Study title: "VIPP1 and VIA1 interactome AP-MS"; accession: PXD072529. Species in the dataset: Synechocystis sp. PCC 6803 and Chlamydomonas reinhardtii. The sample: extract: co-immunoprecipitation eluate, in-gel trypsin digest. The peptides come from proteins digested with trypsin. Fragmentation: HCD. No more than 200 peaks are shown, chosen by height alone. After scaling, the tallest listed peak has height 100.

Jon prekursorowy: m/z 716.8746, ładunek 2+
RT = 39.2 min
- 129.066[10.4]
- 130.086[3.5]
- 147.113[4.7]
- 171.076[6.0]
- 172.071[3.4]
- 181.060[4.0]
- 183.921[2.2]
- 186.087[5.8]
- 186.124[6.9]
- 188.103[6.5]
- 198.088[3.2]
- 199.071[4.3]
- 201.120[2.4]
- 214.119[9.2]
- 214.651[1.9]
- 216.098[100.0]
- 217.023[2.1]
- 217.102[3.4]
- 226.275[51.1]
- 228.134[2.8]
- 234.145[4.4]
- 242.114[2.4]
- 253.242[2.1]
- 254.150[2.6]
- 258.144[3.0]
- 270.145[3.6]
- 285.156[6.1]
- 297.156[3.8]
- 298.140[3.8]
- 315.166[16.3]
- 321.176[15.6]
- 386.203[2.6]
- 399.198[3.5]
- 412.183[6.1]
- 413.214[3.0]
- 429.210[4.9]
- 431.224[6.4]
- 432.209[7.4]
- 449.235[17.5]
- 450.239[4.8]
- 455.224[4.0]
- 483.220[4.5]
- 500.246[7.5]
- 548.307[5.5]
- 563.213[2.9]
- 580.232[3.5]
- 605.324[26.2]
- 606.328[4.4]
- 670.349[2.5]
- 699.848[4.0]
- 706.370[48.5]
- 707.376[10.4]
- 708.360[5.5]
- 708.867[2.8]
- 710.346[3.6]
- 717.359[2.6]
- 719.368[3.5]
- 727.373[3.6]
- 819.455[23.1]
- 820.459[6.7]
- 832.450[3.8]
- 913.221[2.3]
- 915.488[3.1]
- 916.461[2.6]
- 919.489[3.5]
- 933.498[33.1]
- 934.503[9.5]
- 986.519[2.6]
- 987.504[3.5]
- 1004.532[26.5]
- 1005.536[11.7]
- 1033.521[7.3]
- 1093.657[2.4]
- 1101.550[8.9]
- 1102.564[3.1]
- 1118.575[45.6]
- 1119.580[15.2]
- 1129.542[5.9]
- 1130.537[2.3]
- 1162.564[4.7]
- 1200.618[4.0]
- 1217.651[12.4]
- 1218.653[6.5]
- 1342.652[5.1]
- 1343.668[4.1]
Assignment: TNVNANLTGVQSSK (prob. 0.99)
PTMs: none
Calculated mass: 1431.7318 Da
Share of listed intensity explained: 78%
Protein match: DNA-directed RNA polymerase subunit beta C-terminal section (rpoB2, Q8HTL7)
Residues: 586-599
Measured neutral mass: 1431.735 Da
Residues the ladder does not order: T1-N2
Labelled peaks:
mz,ion
147.113,y1 +K
234.145,y2 +S
321.176,y3 +S
449.235,y4 +Q
548.307,y5 +V
605.324,y6 +G
706.370,y7 +T
819.455,y8 +L
933.498,y9 +N
1004.532,y10 +A
1118.575,y11 +N
1217.651,y12 +V
216.098,b2 +TN
315.166,b3 +V
429.210,b4 +N
500.246,b5 +A
727.373,b7 +NL
130.086,y1-NH3
431.224,y4-H2O
432.209,y4-NH3
915.488,y9-H2O
986.519,y10-H2O
987.504,y10-NH3
1101.550,y11-NH3
1200.618,y12-NH3
198.088,b2-H2O
199.071,b2-NH3
297.156,b3-H2O
298.140,b3-NH3
412.183,b4-NH3
483.220,b5-NH3
710.346,b7-NH3
188.103,a2
708.360,prec-NH3++
186.087,NA internal
186.124,NV-CO internal
214.119,NV internal
228.134,NL internal
258.144,TGV internal
285.156,VNA internal
386.203,NLTG internal
399.198,NVNA internal
413.214,NANL internal
217.102,b2 isotope
450.239,y4 isotope
606.328,y6 isotope
707.376,y7 isotope
708.867,prec-NH3++ isotope
820.459,y8 isotope
934.503,y9 isotope
1005.536,y10 isotope
1119.580,y11 isotope
1218.653,y12 isotope